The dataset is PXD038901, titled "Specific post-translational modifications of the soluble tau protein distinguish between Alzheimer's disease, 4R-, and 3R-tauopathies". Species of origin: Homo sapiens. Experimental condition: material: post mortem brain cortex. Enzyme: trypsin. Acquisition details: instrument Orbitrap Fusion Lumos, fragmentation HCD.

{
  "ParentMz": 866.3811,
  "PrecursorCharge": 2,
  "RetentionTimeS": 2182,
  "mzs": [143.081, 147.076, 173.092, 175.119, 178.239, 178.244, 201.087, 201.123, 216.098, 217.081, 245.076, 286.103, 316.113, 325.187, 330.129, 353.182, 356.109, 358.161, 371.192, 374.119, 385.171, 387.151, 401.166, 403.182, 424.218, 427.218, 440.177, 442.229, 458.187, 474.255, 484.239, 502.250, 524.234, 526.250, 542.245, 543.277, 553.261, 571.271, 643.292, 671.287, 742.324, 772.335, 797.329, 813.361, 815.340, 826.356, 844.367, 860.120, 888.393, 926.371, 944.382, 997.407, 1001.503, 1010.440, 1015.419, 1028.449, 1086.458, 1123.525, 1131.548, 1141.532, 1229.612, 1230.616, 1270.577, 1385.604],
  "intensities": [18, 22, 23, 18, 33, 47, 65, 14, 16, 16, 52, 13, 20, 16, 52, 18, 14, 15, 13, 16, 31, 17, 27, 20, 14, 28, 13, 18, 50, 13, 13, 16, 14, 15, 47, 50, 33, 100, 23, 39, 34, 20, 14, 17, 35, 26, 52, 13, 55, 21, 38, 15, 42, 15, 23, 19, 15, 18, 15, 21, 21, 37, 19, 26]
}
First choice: AEEAGIGDTPSLEDEAAG
Assignment confidence: firm
Modifications: none
Formula: C70H110N18O33
Theoretical neutral mass: 1730.7483 Da
Explained intensity: 54%
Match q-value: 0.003
Source protein: Microtubule-associated protein tau (MAPT, P10636)
Position in protein: 103-120
Specificity: one end was not made by the enzyme
Marked peaks: 571.271 -> b_6; 201.087 -> b_2; 888.393 -> y_9; 330.129 -> b_3; 844.367 -> b_9; 543.277 -> a_6; 458.187 -> b_5; 542.245 -> internal-PSLED; 671.287 -> internal-PSLEDE; 553.261 -> b_6-H2O; 427.218 -> internal-PSLE; 401.166 -> b_4; 826.356 -> b_9-H2O; 1385.604 -> b_14; 173.092 -> a_2; 147.076 -> y_2; 1141.532 -> b_12; 316.113 -> internal-DEA; 1028.449 -> b_11; 1270.577 -> b_13; 1123.525 -> b_12-H2O; 387.151 -> internal-EEAG; 374.119 -> internal-EDE; 1086.458 -> y_11-H2O; 358.161 -> internal-LED; 1010.440 -> b_11-H2O; 356.109 -> internal-EDE-H2O; 371.192 -> internal-EAGI; 440.177 -> b_5-H2O